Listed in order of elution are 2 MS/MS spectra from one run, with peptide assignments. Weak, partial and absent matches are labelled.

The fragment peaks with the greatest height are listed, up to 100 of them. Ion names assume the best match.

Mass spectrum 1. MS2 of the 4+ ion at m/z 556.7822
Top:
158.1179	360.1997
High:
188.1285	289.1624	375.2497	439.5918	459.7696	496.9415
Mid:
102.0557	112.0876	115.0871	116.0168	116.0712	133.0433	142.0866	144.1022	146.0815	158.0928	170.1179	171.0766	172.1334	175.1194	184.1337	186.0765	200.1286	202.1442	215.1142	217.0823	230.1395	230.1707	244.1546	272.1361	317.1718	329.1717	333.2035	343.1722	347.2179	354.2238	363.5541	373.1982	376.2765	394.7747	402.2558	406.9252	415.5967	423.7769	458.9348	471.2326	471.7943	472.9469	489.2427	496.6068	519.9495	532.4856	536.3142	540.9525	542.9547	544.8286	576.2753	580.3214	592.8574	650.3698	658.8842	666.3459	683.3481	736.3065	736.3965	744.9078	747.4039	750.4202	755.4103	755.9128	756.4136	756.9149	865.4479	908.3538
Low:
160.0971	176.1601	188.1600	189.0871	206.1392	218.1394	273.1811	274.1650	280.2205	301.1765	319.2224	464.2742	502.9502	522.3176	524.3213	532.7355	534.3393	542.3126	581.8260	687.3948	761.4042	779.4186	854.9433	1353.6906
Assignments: y1 +R (175.1194) | y3 +GG (289.1624) | y4 +A (360.1997) | y5 +E (489.2427) | y6 +S (576.2753) | y7 +C[+57.0215] (736.3065) | y9 +GD (908.3538) | b5^2 (544.8286) | b5^3 (363.5541) | b7^2 +LD (658.8842) | b7^3 (439.5918) | b8^2 +G (687.3948) | b9^2 +D (744.9078) | b9^3 (496.9415) | y1-17 (158.0928) | y2-17 (215.1142) | y3-17 (272.1361) | y4-17 (343.1722) | y5-18 (471.2326) | b4-17^2 (471.7943) | b5-17^2 (536.3142) | b6-17^2 (592.8574) | b7-17^2 (650.3698) | b9-17^2 (736.3965) | Imm-E (102.0557) | Imm-R-17 (112.0876) | Imm-C(cam) (133.0433) | intact tag (230.1707)
Assignment: [+229.1629]-SK[+229.1629]REELDGDC[+57.0215]SEAGGR (98%)

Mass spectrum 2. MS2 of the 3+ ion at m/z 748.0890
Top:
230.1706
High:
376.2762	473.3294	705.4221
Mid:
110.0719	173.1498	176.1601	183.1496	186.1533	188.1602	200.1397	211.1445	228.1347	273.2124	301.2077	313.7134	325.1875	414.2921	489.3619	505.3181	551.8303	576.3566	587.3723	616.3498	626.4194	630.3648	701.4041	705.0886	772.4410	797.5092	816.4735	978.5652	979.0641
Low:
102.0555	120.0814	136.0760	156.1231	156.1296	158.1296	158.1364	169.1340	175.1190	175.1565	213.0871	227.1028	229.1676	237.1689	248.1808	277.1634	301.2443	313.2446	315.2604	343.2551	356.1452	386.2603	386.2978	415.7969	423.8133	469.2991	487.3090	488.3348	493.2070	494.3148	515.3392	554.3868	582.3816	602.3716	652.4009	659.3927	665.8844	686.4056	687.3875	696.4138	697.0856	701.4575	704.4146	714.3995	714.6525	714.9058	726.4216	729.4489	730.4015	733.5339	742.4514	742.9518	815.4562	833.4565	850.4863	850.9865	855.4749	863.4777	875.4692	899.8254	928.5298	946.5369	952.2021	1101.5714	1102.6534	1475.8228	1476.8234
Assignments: none
Assignment: no peptide assigned

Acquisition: Sample origin: Mus musculus. Sample details: strain: C57BL/6 background; material: tibialis anterior muscle; health: mixed: healthy and Duchenne muscular dystrophy models; time: 16 weeks of age; multiplexed genotypes: wild type, mdx, mdx52 (3 mice each); fraction: IEF fraction 51. Proteins were subjected to digestion with trypsin. Instrument = Q Exactive; fragmentation = HCD.